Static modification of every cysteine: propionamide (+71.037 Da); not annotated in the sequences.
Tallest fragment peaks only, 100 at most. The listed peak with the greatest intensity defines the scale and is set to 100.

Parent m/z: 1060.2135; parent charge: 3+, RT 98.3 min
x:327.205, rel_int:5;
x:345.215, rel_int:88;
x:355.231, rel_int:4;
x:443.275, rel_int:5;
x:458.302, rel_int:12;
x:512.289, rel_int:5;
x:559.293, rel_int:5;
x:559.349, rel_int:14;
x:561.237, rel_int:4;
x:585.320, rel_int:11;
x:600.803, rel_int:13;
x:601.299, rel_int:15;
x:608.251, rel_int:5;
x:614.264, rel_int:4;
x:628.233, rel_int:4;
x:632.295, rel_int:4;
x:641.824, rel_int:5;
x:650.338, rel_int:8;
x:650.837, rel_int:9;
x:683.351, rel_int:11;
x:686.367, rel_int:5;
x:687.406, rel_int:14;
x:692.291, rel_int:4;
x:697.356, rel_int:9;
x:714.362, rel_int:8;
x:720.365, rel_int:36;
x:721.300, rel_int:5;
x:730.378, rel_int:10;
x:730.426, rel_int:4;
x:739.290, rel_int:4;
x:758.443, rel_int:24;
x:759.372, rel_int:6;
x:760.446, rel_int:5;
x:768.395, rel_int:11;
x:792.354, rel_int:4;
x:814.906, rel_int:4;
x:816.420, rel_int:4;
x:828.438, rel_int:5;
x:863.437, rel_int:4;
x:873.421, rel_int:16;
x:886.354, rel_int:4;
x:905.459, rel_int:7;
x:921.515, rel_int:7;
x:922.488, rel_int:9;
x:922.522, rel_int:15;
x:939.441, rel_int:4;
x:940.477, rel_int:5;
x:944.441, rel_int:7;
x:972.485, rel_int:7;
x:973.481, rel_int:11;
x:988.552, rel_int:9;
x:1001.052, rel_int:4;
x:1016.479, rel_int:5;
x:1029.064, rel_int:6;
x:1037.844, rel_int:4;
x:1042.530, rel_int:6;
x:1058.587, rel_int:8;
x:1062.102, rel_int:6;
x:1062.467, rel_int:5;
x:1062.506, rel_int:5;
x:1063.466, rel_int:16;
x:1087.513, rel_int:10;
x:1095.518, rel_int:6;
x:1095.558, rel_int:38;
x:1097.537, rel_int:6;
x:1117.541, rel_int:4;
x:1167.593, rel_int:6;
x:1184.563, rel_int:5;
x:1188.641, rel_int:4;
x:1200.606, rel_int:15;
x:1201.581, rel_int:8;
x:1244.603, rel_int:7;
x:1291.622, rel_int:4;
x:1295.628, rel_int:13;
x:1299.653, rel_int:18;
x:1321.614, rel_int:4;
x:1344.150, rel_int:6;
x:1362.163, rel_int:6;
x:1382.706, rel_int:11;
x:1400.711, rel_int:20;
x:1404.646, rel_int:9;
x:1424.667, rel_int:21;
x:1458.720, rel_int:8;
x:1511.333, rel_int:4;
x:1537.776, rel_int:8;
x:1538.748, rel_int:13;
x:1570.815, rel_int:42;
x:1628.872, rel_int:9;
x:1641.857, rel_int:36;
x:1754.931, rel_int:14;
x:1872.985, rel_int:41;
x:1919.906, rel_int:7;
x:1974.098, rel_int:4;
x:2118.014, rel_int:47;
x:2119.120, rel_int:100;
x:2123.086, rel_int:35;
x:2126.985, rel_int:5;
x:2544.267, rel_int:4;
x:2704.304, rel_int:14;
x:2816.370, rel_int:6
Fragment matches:
y3	345.215
b15	1570.815
y9	1095.558
b16	1641.857
y7	758.443
y12	1424.667
b13	1400.711
b12	1299.653
b8	873.421
b11	1200.606
y5	559.349
b17	1754.931
b25-NH3	2704.304
y6	687.406
y11	1295.628
y4	458.302
b13-H2O	1382.706
b10	1087.513
y13	1537.776
b9	972.485
y8	921.515
b26-H2O	2816.370
y17++	940.477
y3-H2O	327.205
y23++	1291.622
Sequence: LAINQGM[Oxidation]EVDLVTGLAIEEACYAQTIPTK
Confidence in the match: confident, 99%
Modifications: oxidation on M7; Chemical formula: C138H228N34O47S2; Matched intensity: 39%; Cleavages seen: 18 of 28; Precursor neutral mass: 3177.619 Da; Residues whose order the peaks leave open: L1-G6, M7-E8, G14-L15, E19-A20, P27-K29

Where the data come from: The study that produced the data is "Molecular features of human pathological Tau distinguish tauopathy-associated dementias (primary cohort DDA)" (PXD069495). Sample origin: Homo sapiens. Recorded for this sample: material: cerebral cortex; clinical group: chronic traumatic encephalopathy; extract: sarkosyl-insoluble fraction. Enzymatic digestion was performed using trypsin. Spectra from timsTOF Pro.